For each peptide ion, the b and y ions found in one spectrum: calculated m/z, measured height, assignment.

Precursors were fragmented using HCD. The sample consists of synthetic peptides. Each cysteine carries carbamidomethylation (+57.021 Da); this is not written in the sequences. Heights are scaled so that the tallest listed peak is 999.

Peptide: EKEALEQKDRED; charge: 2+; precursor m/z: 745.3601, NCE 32
258.145(209) "b_2"
387.187(429) "b_3"
419.188(432) "y_3"
458.225(193) "b_4"
460.209(26) "y_7^2+"
516.751(55) "y_8^2+"
534.215(355) "y_4"
552.270(223) "y_9^2+"
571.309(154) "b_5"
614.320(149) "b_10^2+"
616.791(516) "y_10^2+"
662.310(378) "y_5"
678.841(329) "b_11^2+"
680.839(582) "y_11^2+"
700.351(100) "b_6"
790.369(612) "y_6"
828.410(67) "b_7"
919.412(999) "y_7"
956.505(65) "b_8"
1032.496(686) "y_8"
1071.532(98) "b_9"
1103.533(862) "y_9"
1232.575(778) "y_10"

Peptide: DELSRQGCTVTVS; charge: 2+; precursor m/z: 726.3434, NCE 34
106.050(58) "y_1"
205.118(360) "y_2"
245.077(999) "b_2"
306.166(95) "y_3"
358.161(181) "b_3"
393.691(58) "b_7^2+"
445.193(81) "b_4"
473.706(88) "b_8^2+"
524.230(184) "b_9^2+"
573.764(51) "b_10^2+"
601.294(293) "b_5"
624.288(294) "b_11^2+"
673.822(30) "b_12^2+"
729.353(176) "b_6"
786.374(222) "b_7"
946.405(285) "b_8"
1007.494(40) "y_9"
1047.452(388) "b_9"
1094.526(64) "y_10"
1146.521(306) "b_10"
1207.610(30) "y_11"
1247.568(200) "b_11"

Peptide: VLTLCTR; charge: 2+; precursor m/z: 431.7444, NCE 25
175.119(11) "y_1"
213.160(197) "b_2"
275.144(18) "y_4^2+"
276.167(14) "y_2"
314.207(38) "b_3"
325.668(30) "y_5^2+"
382.210(16) "y_6^2+"
436.197(124) "y_3"
549.281(150) "y_4"
650.329(999) "y_5"
763.413(126) "y_6"

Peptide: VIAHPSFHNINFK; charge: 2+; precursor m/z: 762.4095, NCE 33
147.113(304) "y_1"
213.160(227) "b_2"
284.197(70) "b_3"
294.181(187) "y_2"
303.174(45) "b_6^2+"
408.224(180) "y_3"
421.256(442) "b_4"
445.238(66) "b_8^2+"
502.259(300) "b_9^2+"
521.308(78) "y_4"
552.285(147) "y_9^2+"
558.801(56) "b_10^2+"
615.823(218) "b_11^2+"
620.815(124) "y_10^2+"
635.351(127) "y_5"
656.333(67) "y_11^2+"
712.875(66) "y_12^2+"
772.410(95) "y_6"
889.468(67) "b_8"
1003.511(79) "b_9"
1006.510(106) "y_8"
1103.563(999) "y_9"
1116.595(56) "b_10"
1230.638(43) "b_11"
1240.622(44) "y_10"

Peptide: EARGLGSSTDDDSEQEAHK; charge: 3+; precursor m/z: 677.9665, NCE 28
147.113(442) "y_1"
284.172(484) "y_2"
306.659(89) "y_5^2+"
355.209(418) "y_3"
357.188(144) "b_3"
371.180(168) "y_6^2+"
379.693(63) "b_8^2+"
414.696(740) "y_7^2+"
472.209(546) "y_8^2+"
484.251(403) "y_4"
487.731(308) "b_10^2+"
527.294(377) "b_5"
529.723(673) "y_9^2+"
545.244(223) "b_11^2+"
584.315(249) "b_6"
587.236(476) "y_10^2+"
602.757(378) "b_12^2+"
612.310(602) "y_5"
637.760(559) "y_11^2+"
646.273(313) "b_13^2+"
671.347(717) "b_7"
681.276(192) "y_12^2+"
710.795(145) "b_14^2+"
724.792(29) "y_13^2+"
741.353(699) "y_6"
753.303(138) "y_14^2+"
758.379(754) "b_8"
774.824(121) "b_15^2+"
828.385(867) "y_7"
838.356(40) "y_16^2+"
839.345(238) "b_16^2+"
859.427(359) "b_9"
874.864(78) "b_17^2+"
943.393(999) "b_18^2+"
943.412(999) "y_8"
974.454(512) "b_10"
1058.438(609) "y_9"
1089.481(292) "b_11"
1173.465(573) "y_10"
1204.508(378) "b_12"
1274.513(112) "y_11"
1291.540(88) "b_13"
1420.582(73) "b_14"

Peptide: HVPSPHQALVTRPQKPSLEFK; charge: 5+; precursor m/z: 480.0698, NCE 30
147.113(808) "y_1"
237.135(151) "b_2"
294.181(999) "y_2"
328.169(497) "b_6^2+"
360.700(572) "y_6^2+"
392.198(481) "b_7^2+"
421.219(250) "b_4"
423.224(237) "y_3"
427.717(380) "b_8^2+"
441.914(63) "b_12^3+"
444.254(195) "y_11^3+"
474.265(72) "b_13^3+"
477.277(382) "y_12^3+"
484.259(252) "b_9^2+"
514.972(108) "y_13^3+"
516.951(73) "b_14^3+"
518.272(540) "b_5"
536.308(238) "y_4"
537.303(202) "y_9^2+"
538.651(184) "y_14^3+"
559.650(104) "b_15^3+"
615.354(150) "y_10^2+"
621.011(87) "b_17^3+"
623.340(413) "y_5"
627.023(409) "y_16^3+"
655.331(137) "b_6"
659.374(665) "y_17^3+"
665.878(651) "y_11^2+"
715.412(923) "y_12^2+"
720.393(679) "y_6"
771.954(409) "y_13^2+"
807.472(173) "y_14^2+"
871.502(154) "y_15^2+"